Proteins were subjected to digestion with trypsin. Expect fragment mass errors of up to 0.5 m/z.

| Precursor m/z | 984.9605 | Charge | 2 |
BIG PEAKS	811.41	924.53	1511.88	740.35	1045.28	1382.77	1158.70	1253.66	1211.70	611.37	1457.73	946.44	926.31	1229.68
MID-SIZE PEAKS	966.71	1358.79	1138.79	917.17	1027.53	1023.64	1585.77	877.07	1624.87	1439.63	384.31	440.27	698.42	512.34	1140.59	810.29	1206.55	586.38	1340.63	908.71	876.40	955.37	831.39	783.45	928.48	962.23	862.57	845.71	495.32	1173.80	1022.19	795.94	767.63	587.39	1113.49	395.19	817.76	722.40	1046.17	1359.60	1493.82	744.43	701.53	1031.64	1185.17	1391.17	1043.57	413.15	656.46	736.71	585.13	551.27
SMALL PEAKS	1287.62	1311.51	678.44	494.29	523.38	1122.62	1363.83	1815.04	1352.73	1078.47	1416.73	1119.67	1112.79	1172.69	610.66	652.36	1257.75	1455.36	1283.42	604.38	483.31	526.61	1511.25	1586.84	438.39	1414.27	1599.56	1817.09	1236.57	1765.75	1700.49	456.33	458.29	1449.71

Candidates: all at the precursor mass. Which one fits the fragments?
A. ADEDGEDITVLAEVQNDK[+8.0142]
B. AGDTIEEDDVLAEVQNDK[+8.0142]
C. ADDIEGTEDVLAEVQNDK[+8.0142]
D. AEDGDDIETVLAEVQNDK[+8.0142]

B (AGDTIEEDDVLAEVQNDK[+8.0142]). A count of matched b and y ions gives 17 for A, 23 for B, 17 for C and 17 for D.

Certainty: 0.99
Labelled peaks: y7 = 811.41; y8 = 924.53; y13 = 1511.88; y6 = 740.35; y12 = 1382.77; b11 = 1158.70; y11 = 1253.66; b12-H2O = 1211.70; y5 = 611.37; b14 = 1457.73; b9 = 946.44; b12 = 1229.68; b13 = 1358.79; y10 = 1138.79; b10-H2O = 1027.53; y9 = 1023.64; b15 = 1585.77; y14 = 1624.87; y3 = 384.31; b5-H2O = 440.27; b7-H2O = 698.42; y4 = 512.34; b11-H2O = 1140.59; b13-H2O = 1340.63; b8 = 831.39; b9-H2O = 928.48; y4-NH3 = 495.32; y6-H2O = 722.40; b13 isotope = 1359.60; y13-H2O = 1493.82; y4-H2O = 494.29; b15 isotope = 1586.84; y11-NH3 = 1236.57; b5 = 458.29